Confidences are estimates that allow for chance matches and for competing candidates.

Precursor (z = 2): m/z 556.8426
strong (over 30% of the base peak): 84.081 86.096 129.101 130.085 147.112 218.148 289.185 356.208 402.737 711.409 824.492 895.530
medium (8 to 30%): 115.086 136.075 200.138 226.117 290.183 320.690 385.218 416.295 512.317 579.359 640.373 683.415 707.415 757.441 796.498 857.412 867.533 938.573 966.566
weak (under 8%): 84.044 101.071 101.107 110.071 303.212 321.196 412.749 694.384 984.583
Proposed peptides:
- RELIQAIAAK | near certain
Calculated mass: 1111.6713 Da; Cleavages seen: 6 of 9; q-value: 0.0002; Neutral mass: 1111.671 Da; Order taken from the database: R1-I4
Ion assignments:
84.044 immonium E-H2O
84.081 immonium K-NH3
86.096 immonium L/I
101.071 immonium Q
101.107 immonium K
129.101 y1-H2O
130.085 y1-NH3
147.112 y1
200.138 y2-H2O
218.148 y2
289.185 y3
320.690 b5²⁺
356.208 b6²⁺
412.749 b7²⁺
512.317 b4
640.373 b5
683.415 a6
694.384 b6-NH3
711.409 b6
796.498 a7
824.492 b7
867.533 a8
895.530 b8
938.573 a9
966.566 b9

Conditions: The sample: organism: Homo sapiens; material: dental calculus (archaeological). Proteolytic enzyme: trypsin. Mass spectrometer Q Exactive Plus, fragmentation HCD.